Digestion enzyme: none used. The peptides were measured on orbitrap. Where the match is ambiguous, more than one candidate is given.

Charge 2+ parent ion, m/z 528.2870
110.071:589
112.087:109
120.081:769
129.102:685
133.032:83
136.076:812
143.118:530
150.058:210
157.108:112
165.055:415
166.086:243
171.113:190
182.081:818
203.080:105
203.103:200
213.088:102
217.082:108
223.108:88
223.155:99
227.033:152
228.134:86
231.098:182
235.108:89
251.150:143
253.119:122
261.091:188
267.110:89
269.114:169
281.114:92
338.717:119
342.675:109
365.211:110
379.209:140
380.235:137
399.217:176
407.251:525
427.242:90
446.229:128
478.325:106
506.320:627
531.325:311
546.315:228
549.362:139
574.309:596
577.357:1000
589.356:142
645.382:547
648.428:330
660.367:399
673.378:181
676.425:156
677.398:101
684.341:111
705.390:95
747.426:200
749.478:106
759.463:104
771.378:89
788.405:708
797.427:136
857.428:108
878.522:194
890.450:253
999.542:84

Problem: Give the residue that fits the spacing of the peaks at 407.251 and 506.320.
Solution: Delta = 99.069; match: valine (V) (residue mass 99.068).

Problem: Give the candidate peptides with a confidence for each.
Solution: RIHVAVTEM, secure, 98%

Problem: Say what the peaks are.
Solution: 150.06 = y1 | 407.25 = b3 | 506.32 = b4 | 577.36 = b5 | 676.43 = b6 | 338.72 = b6^2 | 261.09 = y2-18 | 759.46 = b7-18 | 380.24 = b7-18^2 | 478.33 = a4 | 549.36 = a5 | 648.43 = a6 | 110.07 = immonium H | 112.09 = immonium R-17
Likely co-fragmented peptide: RQAAFVDSY (2+, m/z 528.76): 182.08 = y1 | 269.11 = y2 | 427.24 = b4 | 574.31 = b5 | 673.38 = b6 | 788.41 = b7